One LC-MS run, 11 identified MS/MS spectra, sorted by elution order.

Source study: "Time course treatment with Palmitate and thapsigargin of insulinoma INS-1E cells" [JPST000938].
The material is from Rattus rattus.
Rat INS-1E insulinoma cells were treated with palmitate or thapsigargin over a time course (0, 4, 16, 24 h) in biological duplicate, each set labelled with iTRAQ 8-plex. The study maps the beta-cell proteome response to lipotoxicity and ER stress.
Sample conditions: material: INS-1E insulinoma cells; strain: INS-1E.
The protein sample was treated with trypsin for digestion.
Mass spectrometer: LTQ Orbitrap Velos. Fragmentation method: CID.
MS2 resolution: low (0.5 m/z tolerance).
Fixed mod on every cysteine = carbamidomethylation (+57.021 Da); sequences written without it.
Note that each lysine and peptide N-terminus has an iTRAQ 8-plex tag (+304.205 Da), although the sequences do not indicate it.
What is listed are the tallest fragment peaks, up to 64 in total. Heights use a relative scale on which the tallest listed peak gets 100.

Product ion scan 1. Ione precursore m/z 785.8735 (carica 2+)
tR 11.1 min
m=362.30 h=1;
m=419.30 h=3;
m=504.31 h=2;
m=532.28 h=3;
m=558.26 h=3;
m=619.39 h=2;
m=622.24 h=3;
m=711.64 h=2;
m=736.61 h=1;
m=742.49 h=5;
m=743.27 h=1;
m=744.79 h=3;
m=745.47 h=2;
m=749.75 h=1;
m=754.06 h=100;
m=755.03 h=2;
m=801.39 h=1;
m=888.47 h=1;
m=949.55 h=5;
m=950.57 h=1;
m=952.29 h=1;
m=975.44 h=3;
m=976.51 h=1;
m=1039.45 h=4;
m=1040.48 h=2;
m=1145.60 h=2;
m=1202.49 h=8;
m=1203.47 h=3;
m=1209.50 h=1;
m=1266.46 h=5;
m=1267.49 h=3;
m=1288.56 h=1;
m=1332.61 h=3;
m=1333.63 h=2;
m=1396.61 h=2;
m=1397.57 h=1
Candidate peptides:
1) GGISSGGEGM(ox)QDR | 0.90
Share of listed intensity explained: 17%
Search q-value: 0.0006
Neutral mass: 1569.732 Da
Explained peaks: 362.30: b1+, 419.30: b2+, 504.31: a3+, 532.28: b3+, 619.39: b4+, 622.24: y5+, 745.47: b6-H2O+, 949.55: b8+, 950.57: b8+ isotope, 1039.45: y10+, 1040.48: y10+ isotope, 1396.61: b12+, 1397.57: b12+ isotope

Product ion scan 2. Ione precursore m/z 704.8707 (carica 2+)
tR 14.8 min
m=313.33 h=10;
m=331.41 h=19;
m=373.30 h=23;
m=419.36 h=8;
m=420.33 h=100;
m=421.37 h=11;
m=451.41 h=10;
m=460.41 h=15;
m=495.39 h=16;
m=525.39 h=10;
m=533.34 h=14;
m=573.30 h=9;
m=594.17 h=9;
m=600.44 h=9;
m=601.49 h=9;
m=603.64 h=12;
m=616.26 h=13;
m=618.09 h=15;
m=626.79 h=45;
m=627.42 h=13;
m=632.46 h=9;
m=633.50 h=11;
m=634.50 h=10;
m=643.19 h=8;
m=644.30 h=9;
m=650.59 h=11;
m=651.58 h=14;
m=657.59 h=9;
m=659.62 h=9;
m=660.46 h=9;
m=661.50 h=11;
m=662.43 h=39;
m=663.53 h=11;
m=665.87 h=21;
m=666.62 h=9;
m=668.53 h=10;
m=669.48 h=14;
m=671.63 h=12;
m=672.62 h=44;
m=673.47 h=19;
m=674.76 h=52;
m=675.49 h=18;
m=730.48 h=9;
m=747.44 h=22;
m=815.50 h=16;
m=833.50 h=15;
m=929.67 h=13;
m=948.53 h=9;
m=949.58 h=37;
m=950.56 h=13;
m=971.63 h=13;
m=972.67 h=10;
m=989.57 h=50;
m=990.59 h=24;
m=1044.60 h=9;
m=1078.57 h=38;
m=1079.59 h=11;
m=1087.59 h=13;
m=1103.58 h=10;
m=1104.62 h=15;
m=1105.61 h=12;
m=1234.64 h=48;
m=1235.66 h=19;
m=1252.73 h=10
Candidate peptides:
1) DLESAEERR | 0.99
Share of listed intensity explained: 44%
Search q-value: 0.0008
Neutral mass: 1407.727 Da
Explained peaks: 313.33: y2-H2O+, 331.41: y2+, 420.33: b1+, 421.37: b1+ isotope, 460.41: y3+, 495.39: y8++, 533.34: b2+, 660.46: y5+, 662.43: b3+, 663.53: b3+ isotope, 747.44: y6+, 949.58: b6+, 950.56: b6+ isotope, 989.57: y8+, 990.59: y8+ isotope, 1078.57: b7+, 1079.59: b7+ isotope, 1234.64: b8+, 1235.66: b8+ isotope

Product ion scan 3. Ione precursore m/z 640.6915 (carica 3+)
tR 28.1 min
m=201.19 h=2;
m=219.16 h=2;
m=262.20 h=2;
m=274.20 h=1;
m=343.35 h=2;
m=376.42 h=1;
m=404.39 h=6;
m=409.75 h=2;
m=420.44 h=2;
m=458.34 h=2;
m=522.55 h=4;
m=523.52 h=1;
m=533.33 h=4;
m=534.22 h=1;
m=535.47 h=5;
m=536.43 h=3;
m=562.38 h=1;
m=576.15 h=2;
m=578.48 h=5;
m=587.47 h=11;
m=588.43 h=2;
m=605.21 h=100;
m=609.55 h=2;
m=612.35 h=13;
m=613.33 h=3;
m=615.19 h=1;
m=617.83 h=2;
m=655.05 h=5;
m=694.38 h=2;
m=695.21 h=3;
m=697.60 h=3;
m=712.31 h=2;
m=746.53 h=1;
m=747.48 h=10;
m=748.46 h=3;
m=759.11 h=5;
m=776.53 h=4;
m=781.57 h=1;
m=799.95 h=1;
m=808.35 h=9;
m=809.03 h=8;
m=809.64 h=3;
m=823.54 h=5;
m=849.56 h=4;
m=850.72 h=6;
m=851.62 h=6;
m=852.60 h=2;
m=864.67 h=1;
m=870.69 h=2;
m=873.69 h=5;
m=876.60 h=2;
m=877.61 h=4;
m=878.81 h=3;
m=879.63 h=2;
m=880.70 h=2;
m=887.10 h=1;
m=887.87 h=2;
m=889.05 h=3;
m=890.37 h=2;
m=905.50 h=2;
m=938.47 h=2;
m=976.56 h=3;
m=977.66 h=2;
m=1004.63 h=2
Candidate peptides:
1) VEVDEKPGPADR | 0.99
Share of listed intensity explained: 23%
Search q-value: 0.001
Neutral mass: 1919.053 Da
Explained peaks: 404.39: b1+, 458.34: y4+, 533.33: b2+, 534.22: b2+ isotope, 587.47: y8++, 612.35: y6+, 613.33: y6+ isotope, 655.05: b6++, 747.48: b4+, 748.46: b4+ isotope, 759.11: y11++, 873.69: b11++, 876.60: b5+

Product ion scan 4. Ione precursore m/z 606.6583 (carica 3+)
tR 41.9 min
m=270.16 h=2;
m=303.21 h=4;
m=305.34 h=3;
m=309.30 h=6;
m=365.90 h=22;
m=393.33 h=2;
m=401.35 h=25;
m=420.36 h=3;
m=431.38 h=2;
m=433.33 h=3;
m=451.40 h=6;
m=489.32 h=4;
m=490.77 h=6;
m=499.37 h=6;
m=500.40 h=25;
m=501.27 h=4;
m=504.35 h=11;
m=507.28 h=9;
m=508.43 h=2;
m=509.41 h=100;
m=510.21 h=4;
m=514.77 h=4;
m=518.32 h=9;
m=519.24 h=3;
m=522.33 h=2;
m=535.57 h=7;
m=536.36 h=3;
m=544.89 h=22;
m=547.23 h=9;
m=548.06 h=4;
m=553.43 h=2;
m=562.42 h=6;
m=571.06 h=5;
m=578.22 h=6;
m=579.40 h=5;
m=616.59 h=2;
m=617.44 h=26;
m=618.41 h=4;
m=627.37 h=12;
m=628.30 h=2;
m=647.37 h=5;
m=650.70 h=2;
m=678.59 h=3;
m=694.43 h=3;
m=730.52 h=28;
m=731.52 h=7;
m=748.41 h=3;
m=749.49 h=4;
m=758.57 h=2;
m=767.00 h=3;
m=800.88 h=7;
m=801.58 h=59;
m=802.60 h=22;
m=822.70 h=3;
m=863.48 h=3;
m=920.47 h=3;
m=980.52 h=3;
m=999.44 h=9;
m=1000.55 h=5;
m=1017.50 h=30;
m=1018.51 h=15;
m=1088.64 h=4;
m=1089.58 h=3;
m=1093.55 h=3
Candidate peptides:
1) QALIAPGDTESQQR | 0.99
Share of listed intensity explained: 74%
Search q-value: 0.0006
Neutral mass: 1816.953 Da
Explained peaks: 303.21: y2+, 365.90: b4++ or y6-H2O++, 401.35: b5++, 431.38: y3+, 433.33: b1+, 500.40: y9-H2O++ or y4-H2O+, 504.35: b2+, 509.41: y9++, 518.32: y4+, 519.24: y4+ isotope, 544.89: y10++, 617.44: b3+, 618.41: b3+ isotope, 647.37: y5+, 694.43: b11++, 730.52: b4+, 731.52: b4+ isotope, 748.41: y6+, 758.57: b12++, 801.58: b5+, 802.60: b5+ isotope, 863.48: y7+, 920.47: y8+, 999.44: y9-H2O+, 1000.55: y9-H2O+ isotope, 1017.50: y9+, 1018.51: y9+ isotope, 1088.64: y10+, 1089.58: y10+ isotope

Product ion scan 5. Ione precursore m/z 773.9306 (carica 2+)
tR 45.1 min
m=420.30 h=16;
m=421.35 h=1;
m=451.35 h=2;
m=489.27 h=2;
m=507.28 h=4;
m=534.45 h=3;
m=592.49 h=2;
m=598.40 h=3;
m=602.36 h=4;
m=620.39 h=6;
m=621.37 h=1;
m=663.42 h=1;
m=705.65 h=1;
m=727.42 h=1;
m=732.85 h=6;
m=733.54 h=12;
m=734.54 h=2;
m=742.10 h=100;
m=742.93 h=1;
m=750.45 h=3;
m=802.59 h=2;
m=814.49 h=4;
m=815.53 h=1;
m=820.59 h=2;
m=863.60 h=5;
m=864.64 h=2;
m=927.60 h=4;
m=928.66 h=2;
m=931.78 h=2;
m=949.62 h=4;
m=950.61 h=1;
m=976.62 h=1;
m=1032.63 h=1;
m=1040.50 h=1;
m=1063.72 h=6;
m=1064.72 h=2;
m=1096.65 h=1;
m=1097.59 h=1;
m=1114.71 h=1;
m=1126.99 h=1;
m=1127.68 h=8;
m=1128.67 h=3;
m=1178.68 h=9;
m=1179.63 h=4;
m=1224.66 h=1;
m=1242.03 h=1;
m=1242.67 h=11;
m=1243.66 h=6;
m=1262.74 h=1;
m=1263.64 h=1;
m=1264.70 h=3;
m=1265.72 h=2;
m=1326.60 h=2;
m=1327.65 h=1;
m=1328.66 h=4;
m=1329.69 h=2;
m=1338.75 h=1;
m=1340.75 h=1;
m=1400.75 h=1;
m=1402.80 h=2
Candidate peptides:
1) DSILSEM(ox)K | 0.99
Share of listed intensity explained: 28%
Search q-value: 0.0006
Neutral mass: 1545.847 Da
Explained peaks: 420.30: b1+, 421.35: b1+ isotope, 451.35: y1+, 507.28: b2+, 598.40: y2+, 602.36: b3-H2O+, 620.39: b3+, 621.37: b3+ isotope, 733.54: b4+, 734.54: b4+ isotope, 814.49: y4+, 815.53: y4+ isotope, 927.60: y5+, 928.66: y5+ isotope, 949.62: b6+, 950.61: b6+ isotope, 1127.68: y7+, 1128.67: y7+ isotope

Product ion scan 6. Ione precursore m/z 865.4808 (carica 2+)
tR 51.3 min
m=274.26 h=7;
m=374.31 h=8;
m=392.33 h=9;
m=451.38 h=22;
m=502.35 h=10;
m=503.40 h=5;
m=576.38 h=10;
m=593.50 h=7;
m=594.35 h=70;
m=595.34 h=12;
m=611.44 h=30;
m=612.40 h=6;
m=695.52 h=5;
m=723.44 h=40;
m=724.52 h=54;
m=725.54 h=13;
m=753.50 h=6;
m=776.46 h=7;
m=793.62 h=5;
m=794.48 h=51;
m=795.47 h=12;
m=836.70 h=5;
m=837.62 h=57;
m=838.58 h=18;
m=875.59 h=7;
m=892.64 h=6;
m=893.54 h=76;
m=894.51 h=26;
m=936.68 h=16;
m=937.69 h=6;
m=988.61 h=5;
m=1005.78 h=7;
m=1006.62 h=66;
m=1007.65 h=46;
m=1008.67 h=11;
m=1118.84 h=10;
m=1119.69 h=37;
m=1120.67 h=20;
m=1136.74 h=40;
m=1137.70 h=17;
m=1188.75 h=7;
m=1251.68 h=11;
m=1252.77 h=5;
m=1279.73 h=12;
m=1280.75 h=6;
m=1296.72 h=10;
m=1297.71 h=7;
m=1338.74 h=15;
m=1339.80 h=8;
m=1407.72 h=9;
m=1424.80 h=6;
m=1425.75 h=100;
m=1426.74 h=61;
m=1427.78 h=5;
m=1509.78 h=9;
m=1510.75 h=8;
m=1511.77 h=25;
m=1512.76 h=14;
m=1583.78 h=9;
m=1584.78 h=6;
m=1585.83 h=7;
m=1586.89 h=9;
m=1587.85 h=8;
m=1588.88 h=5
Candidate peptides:
1) SSDEAVILCK | 0.99
Share of listed intensity explained: 69%
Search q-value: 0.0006
Neutral mass: 1728.947 Da
Explained peaks: 392.33: b1+, 451.38: y1+ or a2+, 576.38: b3-H2O+, 593.50: y2-H2O+, 594.35: b3+, 595.34: b3+ isotope, 611.44: y2+, 612.40: y2+ isotope, 695.52: a4+, 723.44: b4+, 724.52: y3+, 725.54: y3+ isotope, 776.46: b5-H2O+, 794.48: b5+, 795.47: b5+ isotope, 837.62: y4+, 838.58: y4+ isotope, 875.59: b6-H2O+, 893.54: b6+, 894.51: b6+ isotope, 936.68: y5+, 937.69: y5+ isotope, 988.61: b7-H2O+, 1006.62: b7+, 1007.65: y6+, 1008.67: y6+ isotope, 1119.69: b8+, 1120.67: b8+ isotope, 1136.74: y7+, 1137.70: y7+ isotope, 1251.68: y8+, 1252.77: y8+ isotope, 1279.73: b9+, 1280.75: b9+ isotope, 1338.74: y9+, 1339.80: y9+ isotope

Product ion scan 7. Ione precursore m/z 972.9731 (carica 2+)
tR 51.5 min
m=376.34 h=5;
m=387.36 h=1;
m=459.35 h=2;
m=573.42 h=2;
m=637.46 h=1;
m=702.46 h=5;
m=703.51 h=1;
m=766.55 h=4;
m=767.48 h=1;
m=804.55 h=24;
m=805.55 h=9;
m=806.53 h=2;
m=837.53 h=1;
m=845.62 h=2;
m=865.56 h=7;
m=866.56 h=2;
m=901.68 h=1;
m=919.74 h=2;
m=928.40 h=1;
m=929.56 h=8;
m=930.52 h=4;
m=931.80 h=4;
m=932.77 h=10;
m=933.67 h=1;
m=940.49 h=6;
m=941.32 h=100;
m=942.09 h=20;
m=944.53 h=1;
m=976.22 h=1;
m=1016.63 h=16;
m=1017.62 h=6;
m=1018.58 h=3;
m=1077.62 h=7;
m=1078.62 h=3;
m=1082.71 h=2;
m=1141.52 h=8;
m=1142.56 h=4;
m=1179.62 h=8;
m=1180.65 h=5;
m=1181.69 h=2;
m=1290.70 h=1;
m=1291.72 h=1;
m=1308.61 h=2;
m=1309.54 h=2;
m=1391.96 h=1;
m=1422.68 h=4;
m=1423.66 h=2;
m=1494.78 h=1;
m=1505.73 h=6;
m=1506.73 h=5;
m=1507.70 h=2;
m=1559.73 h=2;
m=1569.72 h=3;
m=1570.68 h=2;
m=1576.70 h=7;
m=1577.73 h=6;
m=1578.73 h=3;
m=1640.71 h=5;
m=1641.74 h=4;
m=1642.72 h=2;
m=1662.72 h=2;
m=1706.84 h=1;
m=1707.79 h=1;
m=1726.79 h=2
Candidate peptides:
1) AM(ox)NEYPDSCAVLVR | 0.99
Share of listed intensity explained: 33%
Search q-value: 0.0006
Neutral mass: 1943.932 Da
Explained peaks: 376.34: b1+, 387.36: y3+, 637.46: b3+, 766.55: b4+, 767.48: b4+ isotope, 804.55: y7+, 805.55: y7+ isotope, 929.56: b5+, 930.52: b5+ isotope, 1016.63: y9+, 1017.62: y9+ isotope, 1141.52: b7+, 1142.56: b7+ isotope, 1179.62: y10+, 1180.65: y10+ isotope, 1308.61: y11+, 1309.54: y11+ isotope, 1422.68: y12+, 1423.66: y12+ isotope, 1569.72: y13+, 1570.68: y13+ isotope

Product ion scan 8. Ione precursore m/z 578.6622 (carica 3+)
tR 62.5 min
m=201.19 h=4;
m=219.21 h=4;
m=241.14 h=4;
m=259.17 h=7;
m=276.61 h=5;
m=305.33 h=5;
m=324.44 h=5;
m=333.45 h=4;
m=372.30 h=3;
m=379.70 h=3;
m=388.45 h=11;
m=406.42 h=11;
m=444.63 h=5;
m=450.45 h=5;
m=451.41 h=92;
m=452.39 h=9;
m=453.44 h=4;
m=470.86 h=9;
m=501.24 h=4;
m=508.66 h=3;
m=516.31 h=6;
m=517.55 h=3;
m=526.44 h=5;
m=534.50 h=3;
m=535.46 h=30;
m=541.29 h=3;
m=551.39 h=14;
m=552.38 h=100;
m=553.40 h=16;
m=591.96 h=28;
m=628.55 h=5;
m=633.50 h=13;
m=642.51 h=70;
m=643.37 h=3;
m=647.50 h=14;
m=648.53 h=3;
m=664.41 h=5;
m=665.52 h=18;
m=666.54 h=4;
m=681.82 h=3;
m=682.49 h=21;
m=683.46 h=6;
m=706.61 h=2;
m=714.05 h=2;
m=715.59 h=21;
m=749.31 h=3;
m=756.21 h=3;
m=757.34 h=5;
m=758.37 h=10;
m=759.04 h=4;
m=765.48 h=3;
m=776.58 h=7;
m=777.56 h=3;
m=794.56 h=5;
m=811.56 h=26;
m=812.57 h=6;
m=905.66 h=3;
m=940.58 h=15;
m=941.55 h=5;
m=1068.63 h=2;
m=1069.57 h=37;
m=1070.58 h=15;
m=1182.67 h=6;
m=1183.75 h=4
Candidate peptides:
1) TYLEEELTK | 0.99
Share of listed intensity explained: 77%
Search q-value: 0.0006
Neutral mass: 1732.965 Da
Explained peaks: 406.42: b1+ or b4++, 451.41: y1+, 452.39: y1+ isotope, 470.86: b5++, 534.50: y2-H2O+, 535.46: b6++, 551.39: b2-H2O+, 552.38: y2+, 553.40: y2+ isotope, 591.96: b7++, 633.50: b8-H2O++, 642.51: b8++, 647.50: y3-H2O+, 665.52: y3+, 666.54: y3+ isotope, 682.49: b3+, 683.46: b3+ isotope, 776.58: y4-H2O+, 794.56: y4+, 811.56: b4+, 812.57: b4+ isotope, 940.58: b5+, 941.55: b5+ isotope, 1069.57: b6+, 1070.58: b6+ isotope, 1182.67: b7+, 1183.75: b7+ isotope

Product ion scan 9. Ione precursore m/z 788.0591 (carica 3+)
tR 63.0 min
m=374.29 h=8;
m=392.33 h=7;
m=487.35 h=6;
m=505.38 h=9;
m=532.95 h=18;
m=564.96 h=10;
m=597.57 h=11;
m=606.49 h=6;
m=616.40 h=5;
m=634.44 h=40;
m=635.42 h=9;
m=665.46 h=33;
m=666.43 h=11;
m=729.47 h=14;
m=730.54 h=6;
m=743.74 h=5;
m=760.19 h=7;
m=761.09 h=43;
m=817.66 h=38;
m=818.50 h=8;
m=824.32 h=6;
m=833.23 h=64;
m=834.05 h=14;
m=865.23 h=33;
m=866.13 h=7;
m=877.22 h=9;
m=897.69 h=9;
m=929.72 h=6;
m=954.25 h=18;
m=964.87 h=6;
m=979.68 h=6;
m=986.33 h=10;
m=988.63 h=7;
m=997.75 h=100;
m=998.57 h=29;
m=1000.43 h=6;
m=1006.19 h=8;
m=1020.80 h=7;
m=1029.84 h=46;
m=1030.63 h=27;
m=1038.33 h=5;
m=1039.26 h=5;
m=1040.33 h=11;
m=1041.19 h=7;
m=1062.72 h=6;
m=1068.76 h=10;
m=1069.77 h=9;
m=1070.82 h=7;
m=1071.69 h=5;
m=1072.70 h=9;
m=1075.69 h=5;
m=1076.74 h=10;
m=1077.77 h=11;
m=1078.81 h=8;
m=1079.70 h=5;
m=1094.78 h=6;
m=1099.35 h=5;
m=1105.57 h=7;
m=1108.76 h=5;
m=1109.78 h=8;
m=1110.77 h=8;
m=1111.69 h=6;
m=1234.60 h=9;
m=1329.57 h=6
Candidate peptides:
1) SLEPSTGEEQRDFM(ox)FLR | 0.99
Share of listed intensity explained: 27%
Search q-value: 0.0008
Neutral mass: 2361.155 Da
Explained peaks: 392.33: b1+, 487.35: b2-H2O+, 505.38: b2+, 564.96: y8++, 606.49: a3+, 616.40: b3-H2O+, 634.44: b3+, 635.42: b3+ isotope, 729.47: y5+, 730.54: y5+ isotope, 760.19: b11++, 817.66: b12++, 865.23: y14++, 929.72: y15++, 986.33: y16++, 1000.43: y7+, 1038.33: b15++, 1094.78: b16++, 1105.57: b8+, 1234.60: b9+

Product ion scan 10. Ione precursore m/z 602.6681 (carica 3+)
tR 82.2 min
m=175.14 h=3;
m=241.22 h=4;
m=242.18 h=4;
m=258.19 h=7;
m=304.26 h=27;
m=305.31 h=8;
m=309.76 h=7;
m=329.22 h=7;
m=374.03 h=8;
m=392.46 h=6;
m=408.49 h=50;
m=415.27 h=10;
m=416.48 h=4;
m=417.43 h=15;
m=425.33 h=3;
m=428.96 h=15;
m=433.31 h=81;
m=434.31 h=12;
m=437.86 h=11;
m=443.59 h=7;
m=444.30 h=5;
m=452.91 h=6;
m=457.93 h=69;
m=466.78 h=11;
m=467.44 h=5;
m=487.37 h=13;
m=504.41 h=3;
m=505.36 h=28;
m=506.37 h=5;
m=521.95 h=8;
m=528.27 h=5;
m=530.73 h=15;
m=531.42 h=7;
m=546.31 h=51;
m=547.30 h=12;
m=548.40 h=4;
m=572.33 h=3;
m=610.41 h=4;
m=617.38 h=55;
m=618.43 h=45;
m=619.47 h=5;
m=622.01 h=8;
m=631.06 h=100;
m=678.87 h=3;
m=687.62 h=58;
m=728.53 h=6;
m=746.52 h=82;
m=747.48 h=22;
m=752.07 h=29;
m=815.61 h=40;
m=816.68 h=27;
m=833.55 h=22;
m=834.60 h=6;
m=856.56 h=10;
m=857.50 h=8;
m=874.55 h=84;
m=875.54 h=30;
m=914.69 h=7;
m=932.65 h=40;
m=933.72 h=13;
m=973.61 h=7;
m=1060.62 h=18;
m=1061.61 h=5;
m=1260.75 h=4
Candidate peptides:
1) SLLQSVQEALEER | 0.99
Share of listed intensity explained: 79%
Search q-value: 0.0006
Neutral mass: 1804.982 Da
Explained peaks: 175.14: y1+, 304.26: y2+, 374.03: y6++ or b4++, 415.27: y3-H2O+, 417.43: b5++, 428.96: y7-H2O++, 433.31: y3+, 434.31: y3+ isotope, 437.86: y7++, 457.93: b6-H2O++, 466.78: b6++, 487.37: y8++ or b2-H2O+, 505.36: b2+, 506.37: b2+ isotope, 528.27: y4-H2O+, 530.73: y9++ or b7++, 546.31: y4+, 547.30: y4+ isotope, 617.38: y5+, 622.01: b9-H2O++, 631.06: b9++, 687.62: b10++, 728.53: b4-H2O+, 746.52: b4+ or y6+, 752.07: b11++, 815.61: b5-H2O+, 833.55: b5+, 834.60: b5+ isotope, 874.55: y7+, 875.54: y7+ isotope, 914.69: b6-H2O+, 932.65: b6+, 933.72: b6+ isotope, 973.61: y8+, 1060.62: y9+, 1061.61: y9+ isotope, 1260.75: b9+

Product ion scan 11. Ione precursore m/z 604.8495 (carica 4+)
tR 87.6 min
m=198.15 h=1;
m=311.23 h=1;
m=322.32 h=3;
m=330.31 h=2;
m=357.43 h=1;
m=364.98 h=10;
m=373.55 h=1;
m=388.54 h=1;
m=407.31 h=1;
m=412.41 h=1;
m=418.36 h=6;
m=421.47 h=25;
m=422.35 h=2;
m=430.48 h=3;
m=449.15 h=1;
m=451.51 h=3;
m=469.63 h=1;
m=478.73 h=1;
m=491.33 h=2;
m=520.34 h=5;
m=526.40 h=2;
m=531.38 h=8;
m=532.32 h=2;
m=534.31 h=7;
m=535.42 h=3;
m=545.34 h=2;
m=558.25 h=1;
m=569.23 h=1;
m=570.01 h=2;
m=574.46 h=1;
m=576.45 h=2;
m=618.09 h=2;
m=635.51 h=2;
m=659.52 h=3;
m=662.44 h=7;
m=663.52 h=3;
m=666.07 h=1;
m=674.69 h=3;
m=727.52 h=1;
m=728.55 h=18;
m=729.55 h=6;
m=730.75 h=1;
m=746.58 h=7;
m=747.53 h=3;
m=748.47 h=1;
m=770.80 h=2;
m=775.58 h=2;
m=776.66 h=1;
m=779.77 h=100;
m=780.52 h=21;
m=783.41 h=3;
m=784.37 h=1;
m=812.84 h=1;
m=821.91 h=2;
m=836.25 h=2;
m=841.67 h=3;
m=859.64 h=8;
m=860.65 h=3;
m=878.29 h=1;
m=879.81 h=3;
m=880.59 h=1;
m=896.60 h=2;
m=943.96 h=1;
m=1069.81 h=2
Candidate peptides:
1) LLGASLPLLSDEQLQLVM(ox)R | 0.99
Share of listed intensity explained: 75%
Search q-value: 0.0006
Neutral mass: 2415.369 Da
Explained peaks: 322.32: y2+, 364.98: b5-H2O++, 418.36: b1+, 421.47: y3+ or b6-H2O++, 531.38: b2+, 532.32: b2+ isotope, 534.31: y4+, 535.42: y4+ isotope, 618.09: y10++, 635.51: b10++, 659.52: b4+, 662.44: y5+, 663.52: y5+ isotope, 674.69: y11++, 728.55: b5-H2O+, 729.55: b5-H2O+ isotope, 746.58: b5+, 747.53: b5+ isotope, 775.58: y6+, 776.66: y6+ isotope, 779.77: y13++, 836.25: y14++, 841.67: b6-H2O+, 859.64: b6+, 860.65: b6+ isotope, 879.81: y15++, 1069.81: b8+